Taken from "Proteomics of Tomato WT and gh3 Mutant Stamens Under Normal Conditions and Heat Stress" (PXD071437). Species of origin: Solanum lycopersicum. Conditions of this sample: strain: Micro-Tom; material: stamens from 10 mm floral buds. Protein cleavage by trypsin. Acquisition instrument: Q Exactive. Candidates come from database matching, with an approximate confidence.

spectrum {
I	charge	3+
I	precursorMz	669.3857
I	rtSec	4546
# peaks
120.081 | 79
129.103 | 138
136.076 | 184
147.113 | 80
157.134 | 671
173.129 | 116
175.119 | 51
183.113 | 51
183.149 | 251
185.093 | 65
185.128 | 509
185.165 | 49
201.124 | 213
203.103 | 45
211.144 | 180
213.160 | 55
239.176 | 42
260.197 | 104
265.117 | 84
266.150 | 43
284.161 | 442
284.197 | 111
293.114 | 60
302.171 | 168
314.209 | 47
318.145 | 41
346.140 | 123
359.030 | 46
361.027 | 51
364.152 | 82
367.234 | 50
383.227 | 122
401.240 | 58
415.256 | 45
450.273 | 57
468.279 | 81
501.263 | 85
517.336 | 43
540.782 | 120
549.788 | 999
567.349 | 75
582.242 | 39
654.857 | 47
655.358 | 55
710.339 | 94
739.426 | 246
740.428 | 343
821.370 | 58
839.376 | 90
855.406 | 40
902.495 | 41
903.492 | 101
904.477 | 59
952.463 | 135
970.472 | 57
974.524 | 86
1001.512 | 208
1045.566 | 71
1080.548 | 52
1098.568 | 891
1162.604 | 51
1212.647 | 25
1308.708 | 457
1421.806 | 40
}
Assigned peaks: 147.113 [y1 +K]; 260.197 [y2 +L]; 517.336 [y4 +KE]; 1001.512 [y8]; 501.263 [y8^2+]; 1098.568 [y9 +P]; 549.788 [y9^2+]; 1308.708 [y11 +PI]; 654.857 [y11^2+]; 1421.806 [y12 +I]; 185.128 [b2 +AI]; 284.197 [b3 +V]; 129.103 [y1-H2O]; 1080.548 [y9-H2O]; 540.782 [y9-H2O^2+]; 367.234 [b4-H2O]; 468.279 [b5-H2O]; 567.349 [b6-H2O]; 157.134 [a2]; 173.129 [int VT-CO]; 183.113 [int VT-H2O]; 183.149 [int IP-CO]; 185.093 [int TT-H2O]; 185.165 [int IV-CO]; 201.124 [int VT]; 203.103 [int TT]; 211.144 [int IP]; 213.160 [int IV]; 284.161 [int VTT-H2O]; 302.171 [int VTT]; 314.209 [int IVT]; 401.240 [int VTTV]; 415.256 [int IVTT]; 582.242 [int PPEEE]; 710.339 [int PPEEEK]; 655.358 [y11^2+ 13C]
Putative peptide: AIVTTVIPIPPEEEKELK, 99%
PTMs: none
Formula: C92H156N20O29
Calculated monoisotopic mass: 2005.1347 Da
Precursor error: +0.3 ppm
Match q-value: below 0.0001
Measured neutral mass: 2005.135 Da